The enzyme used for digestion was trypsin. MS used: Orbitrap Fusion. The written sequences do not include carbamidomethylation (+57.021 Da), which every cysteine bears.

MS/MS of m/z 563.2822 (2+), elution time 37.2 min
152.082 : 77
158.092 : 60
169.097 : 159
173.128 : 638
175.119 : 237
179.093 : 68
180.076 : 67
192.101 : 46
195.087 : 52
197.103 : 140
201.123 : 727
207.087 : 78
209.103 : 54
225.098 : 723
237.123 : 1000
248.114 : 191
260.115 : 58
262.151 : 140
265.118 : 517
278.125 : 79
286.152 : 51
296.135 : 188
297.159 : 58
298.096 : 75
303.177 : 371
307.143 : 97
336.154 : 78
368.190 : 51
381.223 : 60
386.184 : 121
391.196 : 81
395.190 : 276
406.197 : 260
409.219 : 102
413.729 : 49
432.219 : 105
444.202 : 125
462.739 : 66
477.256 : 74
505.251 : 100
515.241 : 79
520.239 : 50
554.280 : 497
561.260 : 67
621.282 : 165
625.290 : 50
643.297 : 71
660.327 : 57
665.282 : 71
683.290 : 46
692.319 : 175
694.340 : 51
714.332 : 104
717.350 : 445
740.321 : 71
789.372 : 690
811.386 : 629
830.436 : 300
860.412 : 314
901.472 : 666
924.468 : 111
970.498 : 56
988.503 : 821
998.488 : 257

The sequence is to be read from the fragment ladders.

Neutral mass 1124.550 Da (precursor m/z 563.2822, 2+).

y series, C-terminal residue first, counted from water plus a proton (19.018):
y1 175.119: +156.101 = R
y2 303.177: +128.058 = Q
y3 432.219: +129.042 = E
y4 561.260: +129.041 = E
y5 660.327: +99.067 = V
y6 717.350: +57.023 = G
y7 830.436: +113.086 = L/I
y8 901.472: +71.036 = A
y9 988.503: +87.031 = S
Beyond the last y ion, up to the whole peptide (MH+): 137.05 = H

b series from the N-terminal end, starting value H+ (1.007):
b2 225.098: +224.091 = maybe H + S; order not shown
b3 296.135: +71.037 = A
b4 409.219: +113.084 = L/I

Calculated mass 1124.557 Da; matched peptide HSALGVEEQR. Note that the steps do not separate L from I.

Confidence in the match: strong
Peak annotations: y1-NH3 = 158.092, y1 = 175.119, a2 = 197.103, b2-H2O = 207.087, b2 = 225.098, b3-H2O = 278.125, y2-NH3 = 286.152, b3 = 296.135, y2 = 303.177, a4 = 381.223, b4 = 409.219, y3 = 432.219, p-H2O++ = 554.280, y4 = 561.260, y5 = 660.327, y6 = 717.350, y7 = 830.436, y8 = 901.472, y9-H2O = 970.498, y9 = 988.503
Further peaks fit a co-eluting peptide: TVIPAQAHCK/2 at m/z 562.80, with b2 = 201.123, y2 = 307.143, y3 = 444.202, y4 = 515.241, y5 = 643.297, y6 = 714.332, y7 = 811.386, y8 = 924.468